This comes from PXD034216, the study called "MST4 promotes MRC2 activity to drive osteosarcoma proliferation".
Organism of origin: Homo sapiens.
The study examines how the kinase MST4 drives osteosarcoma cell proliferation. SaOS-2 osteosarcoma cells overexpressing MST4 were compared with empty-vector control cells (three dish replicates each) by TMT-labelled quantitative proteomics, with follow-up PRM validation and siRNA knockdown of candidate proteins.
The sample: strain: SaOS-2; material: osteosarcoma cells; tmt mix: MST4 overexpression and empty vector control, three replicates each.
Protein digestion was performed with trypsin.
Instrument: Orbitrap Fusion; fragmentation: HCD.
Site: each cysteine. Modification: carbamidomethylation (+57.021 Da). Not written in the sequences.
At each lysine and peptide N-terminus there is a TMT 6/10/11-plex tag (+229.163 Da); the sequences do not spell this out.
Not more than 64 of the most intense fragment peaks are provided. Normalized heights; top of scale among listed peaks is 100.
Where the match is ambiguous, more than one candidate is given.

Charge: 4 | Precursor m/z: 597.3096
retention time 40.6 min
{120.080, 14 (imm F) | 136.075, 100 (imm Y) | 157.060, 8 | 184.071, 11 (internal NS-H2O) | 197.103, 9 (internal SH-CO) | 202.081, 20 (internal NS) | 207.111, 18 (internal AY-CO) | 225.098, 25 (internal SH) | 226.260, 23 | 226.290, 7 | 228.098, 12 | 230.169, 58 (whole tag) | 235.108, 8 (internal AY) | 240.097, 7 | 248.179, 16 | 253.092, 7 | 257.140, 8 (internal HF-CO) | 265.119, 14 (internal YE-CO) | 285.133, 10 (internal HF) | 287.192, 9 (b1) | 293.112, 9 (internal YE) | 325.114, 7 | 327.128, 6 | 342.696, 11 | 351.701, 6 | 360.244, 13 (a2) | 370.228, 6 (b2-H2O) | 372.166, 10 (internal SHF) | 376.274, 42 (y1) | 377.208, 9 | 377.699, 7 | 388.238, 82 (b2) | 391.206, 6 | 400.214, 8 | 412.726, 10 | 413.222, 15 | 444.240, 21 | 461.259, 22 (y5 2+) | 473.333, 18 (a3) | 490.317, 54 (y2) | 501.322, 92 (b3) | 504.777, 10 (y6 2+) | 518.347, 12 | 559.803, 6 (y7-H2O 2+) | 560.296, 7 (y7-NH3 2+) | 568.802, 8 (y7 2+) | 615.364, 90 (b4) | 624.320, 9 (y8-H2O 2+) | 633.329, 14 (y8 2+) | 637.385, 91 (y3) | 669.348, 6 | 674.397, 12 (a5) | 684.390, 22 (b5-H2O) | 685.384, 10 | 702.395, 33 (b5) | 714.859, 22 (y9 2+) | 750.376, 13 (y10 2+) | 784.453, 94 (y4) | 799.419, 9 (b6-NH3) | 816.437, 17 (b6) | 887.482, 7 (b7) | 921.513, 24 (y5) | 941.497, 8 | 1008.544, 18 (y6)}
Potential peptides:
- GTLNSNAAYEQSHFFNK (99%)
Calculated monoisotopic mass: 2385.2119 Da
Precursor error: -1.1 ppm
Intensity explained: 84%
Cleavages seen: 16 of 16
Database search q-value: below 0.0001
Protein: Ligand-dependent nuclear receptor-interacting factor 1 (LRIF1, Q5T3J3)
Residues: 706-722
Taxon: Homo sapiens
Measured neutral mass: 2385.209 Da
Order taken from the database: none